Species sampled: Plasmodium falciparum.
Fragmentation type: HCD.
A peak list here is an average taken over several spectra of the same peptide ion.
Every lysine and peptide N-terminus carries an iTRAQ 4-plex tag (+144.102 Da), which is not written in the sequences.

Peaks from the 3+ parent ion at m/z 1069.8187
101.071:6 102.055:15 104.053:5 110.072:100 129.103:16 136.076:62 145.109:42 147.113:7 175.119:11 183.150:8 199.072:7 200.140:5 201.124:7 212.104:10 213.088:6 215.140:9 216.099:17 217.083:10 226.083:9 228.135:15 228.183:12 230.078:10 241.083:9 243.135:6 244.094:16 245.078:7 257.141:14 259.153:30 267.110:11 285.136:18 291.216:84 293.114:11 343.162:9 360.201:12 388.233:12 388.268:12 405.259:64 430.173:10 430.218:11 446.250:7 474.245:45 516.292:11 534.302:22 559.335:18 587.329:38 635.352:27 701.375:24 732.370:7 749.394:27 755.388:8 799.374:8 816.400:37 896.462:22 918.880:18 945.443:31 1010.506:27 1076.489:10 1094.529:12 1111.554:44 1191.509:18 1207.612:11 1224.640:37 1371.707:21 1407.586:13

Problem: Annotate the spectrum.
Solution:
mz,ion
102.055,imm(E)
104.053,imm(M)
110.072,imm(H)
136.076,imm(Y)
145.109,intact tag
199.072,int. SE-H2O
200.140,int. NL-CO
215.140,int. LT
216.099,int. TN
217.083,int. SE
226.083,int. EN-H2O
228.135,int. NL
230.078,int. ND
244.094,int. EN
245.078,int. DE
257.141,int. HF-CO
259.153,b1
267.110,int. EH
285.136,int. HF
291.216,y1
293.114,int. EY
343.162,int. LND
360.201,b2
388.233,y2-NH3
405.259,y2
430.173,int. YEH
446.250,a3
474.245,b3
516.292,y3-H2O
534.302,y3
559.335,a4
587.329,b4
635.352,y4
701.375,b5
732.370,y5-NH3
749.394,y5
799.374,b6-NH3
816.400,b6
896.462,y6
918.880,b14(2+)
945.443,b7
1010.506,y7
1076.489,b8
1094.529,y8-NH3
1111.554,y8
1191.509,b9
1207.612,y9-NH3
1224.640,y9
1371.707,y10
1407.586,b11

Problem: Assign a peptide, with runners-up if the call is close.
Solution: {"NTNLNDEMDSEYEHFLTNFNTENK": "99%"}